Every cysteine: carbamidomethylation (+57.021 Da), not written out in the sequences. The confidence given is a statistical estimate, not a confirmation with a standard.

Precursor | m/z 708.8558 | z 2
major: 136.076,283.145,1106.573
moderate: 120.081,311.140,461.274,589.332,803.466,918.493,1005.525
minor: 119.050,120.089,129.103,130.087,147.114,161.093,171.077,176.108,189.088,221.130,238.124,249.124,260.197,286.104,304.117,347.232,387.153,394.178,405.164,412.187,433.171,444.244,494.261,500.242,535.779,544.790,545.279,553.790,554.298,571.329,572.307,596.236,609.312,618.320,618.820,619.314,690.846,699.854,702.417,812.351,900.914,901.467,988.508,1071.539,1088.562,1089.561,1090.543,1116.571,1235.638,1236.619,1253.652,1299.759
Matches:
#1 YFTSDTIQNSIK, 99%
Elemental formula: C63H97N15O22; Monoisotopic mass: 1415.6933 Da; Error: +2.7 ppm; Source protein: Lysophosphatidic acid receptor 6 (LPAR6, P43657); Residues: 292-303; Residues whose order the peaks leave open: none
Annotation:
120.081 Imm-F
129.103 y1-H2O+
130.087 y1-NH3+
136.076 Imm-Y
147.114 y1+
161.093 int(TS-CO)
171.077 int(TS-H2O)
189.088 int(TS)
221.130 int(FT-CO)
249.124 int(FT)
260.197 y2+
283.145 a2+
286.104 int(TSD-H2O)
304.117 int(TSD)
311.140 b2+
347.232 y3+
394.178 b3-H2O+
405.164 int(TSDT)
412.187 b3+
444.244 y4-NH3+
461.274 y4+
494.261 y9-H2O++
544.790 y10-H2O++
545.279 y10-NH3++
553.790 y10++
572.307 y5-NH3+
589.332 y5+
596.236 b5-H2O+
618.320 y11-H2O++
618.820 y11-H2O++ isotope
699.854 precursor-H2O++
702.417 y6+
803.466 y7+
901.467 y8-NH3+
918.493 y8+
1005.525 y9+
1088.562 y10-H2O+
1089.561 y10-H2O+ isotope
1106.573 y10+
1235.638 y11-H2O+
1236.619 y11-NH3+
1253.652 y11+

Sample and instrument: Sample source (organism): Homo sapiens. Ion dissociation was performed by HCD.